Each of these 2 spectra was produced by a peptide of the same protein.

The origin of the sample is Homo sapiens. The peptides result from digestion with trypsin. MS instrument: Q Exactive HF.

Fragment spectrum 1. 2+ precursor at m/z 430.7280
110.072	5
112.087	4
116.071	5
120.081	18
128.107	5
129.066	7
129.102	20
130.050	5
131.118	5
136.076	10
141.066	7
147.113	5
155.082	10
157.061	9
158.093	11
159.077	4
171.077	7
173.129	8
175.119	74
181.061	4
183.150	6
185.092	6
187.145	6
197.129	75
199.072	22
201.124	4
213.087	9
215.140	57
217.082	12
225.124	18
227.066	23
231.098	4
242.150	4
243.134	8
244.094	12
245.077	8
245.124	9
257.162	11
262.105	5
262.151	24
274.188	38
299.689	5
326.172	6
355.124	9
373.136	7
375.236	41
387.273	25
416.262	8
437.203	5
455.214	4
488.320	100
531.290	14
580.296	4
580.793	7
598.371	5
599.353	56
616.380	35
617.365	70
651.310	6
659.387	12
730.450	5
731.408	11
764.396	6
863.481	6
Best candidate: [+42.0106]-SDQLLSR (prob. 85%); or something else (prob. 15%)
Fragment annotation:
112.087 imm(R-NH3)
130.050 b(1)+
158.093 y(1)-NH3+
173.129 int. LS-CO
175.119 y(1)+
201.124 int. LS
217.082 a(2)+
227.066 b(2)-H2O+
242.150 int. QL
244.094 int. DQ
245.077 b(2)+
245.124 y(2)-NH3+
262.151 y(2)+
299.689 y(5)-H2O++
355.124 b(3)-H2O+
373.136 b(3)+
375.236 y(3)+
488.320 y(4)+
598.371 y(5)-H2O+
599.353 y(5)-NH3+
616.380 y(5)+
731.408 y(6)+

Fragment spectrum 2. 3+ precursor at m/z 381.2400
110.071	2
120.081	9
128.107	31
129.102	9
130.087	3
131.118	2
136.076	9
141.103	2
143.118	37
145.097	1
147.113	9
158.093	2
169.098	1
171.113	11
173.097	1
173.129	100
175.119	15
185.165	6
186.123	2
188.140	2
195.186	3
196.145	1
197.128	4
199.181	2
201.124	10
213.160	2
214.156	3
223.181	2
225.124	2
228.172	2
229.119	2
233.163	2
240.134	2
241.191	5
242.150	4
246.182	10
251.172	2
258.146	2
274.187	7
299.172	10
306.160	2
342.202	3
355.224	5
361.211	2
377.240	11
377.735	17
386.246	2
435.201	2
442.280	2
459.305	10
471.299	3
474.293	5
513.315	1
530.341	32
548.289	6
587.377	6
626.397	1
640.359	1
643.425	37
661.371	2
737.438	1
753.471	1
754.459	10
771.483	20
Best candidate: SLGLQLAK[+57.0215]VR (prob. 90%)
Fragment annotation:
143.118 int. LG-CO
158.093 y(1)-NH3+
171.113 int. LG
173.129 a(2)+
175.119 y(1)+
201.124 b(2)+
214.156 int. LQ-CO
240.134 b(3)-H2O+
242.150 int. LQ
258.146 b(3)+
274.187 y(2)+
299.172 int. GLQ
377.735 y(6)-NH3++
386.246 y(6)++
442.280 y(3)-NH3+
459.305 y(3)+
471.299 y(8)++
513.315 y(4)-NH3+
530.341 y(4)+
626.397 y(5)-NH3+
643.425 y(5)+
754.459 y(6)-NH3+
771.483 y(6)+

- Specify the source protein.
  Laminin subunit gamma-2 (LAMC2, Q13753).

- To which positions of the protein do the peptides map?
  SLGLQLAKVR (676-685), SDQLLSR (920-926).

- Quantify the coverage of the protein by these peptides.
  17 of 1193 residues (1%).